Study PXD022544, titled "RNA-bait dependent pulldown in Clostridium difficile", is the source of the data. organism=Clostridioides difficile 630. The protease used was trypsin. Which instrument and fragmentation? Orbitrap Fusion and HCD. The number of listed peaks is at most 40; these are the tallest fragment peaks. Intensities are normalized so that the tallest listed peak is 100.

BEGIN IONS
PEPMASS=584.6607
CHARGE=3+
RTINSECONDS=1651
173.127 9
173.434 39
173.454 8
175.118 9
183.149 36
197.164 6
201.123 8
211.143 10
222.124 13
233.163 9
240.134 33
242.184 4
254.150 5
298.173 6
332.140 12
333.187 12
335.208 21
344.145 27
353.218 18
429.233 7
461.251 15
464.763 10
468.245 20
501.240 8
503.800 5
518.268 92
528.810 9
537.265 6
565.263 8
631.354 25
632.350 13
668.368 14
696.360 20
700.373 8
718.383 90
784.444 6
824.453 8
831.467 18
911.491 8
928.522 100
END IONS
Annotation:
  175.118 y(1) +R
  333.187 y(3) +AS
  461.251 y(4) +Q
  518.268 y(5) +G
  631.354 y(6) +I
  718.383 y(7) +S
  831.467 y(8) +I
  928.522 y(9) +P
  464.763 y(9)++
  528.810 y(10)++ +K
  700.373 y(13)++ +DDI
  240.134 b(2) +[Gln->pyro-Glu]-QK
  353.218 b(3) +L
  468.245 b(4) +D
  696.360 b(6) +DI
  824.453 b(7) +K
  501.240 y(5)-NH3
  911.491 y(9)-NH3
  222.124 b(2)-H2O
  335.208 b(3)-H2O
  565.263 b(5)-H2O
  173.127 int IS-CO
  183.149 int PI-CO
  201.123 int IS
  211.143 int PI
  242.184 int KL
  344.145 int LDD
ID: [Gln->pyro-Glu]-QKLDDIKPISIGQASR
Certainty: firm, 99%
Alternative assignments: nothing close
Elemental formula: C76H130N22O25 | Theoretical neutral mass: 1750.9577 Da | Error: +1.4 ppm | Bond coverage: 12 of 15 | From protein: tRNA uridine 5-carboxymethylaminomethyl modification enzyme MnmG (mnmG, Q181S8) | Protein positions: 588-603 | Residues the ladder does not order: Q1-K2, D5-I6, A14-S15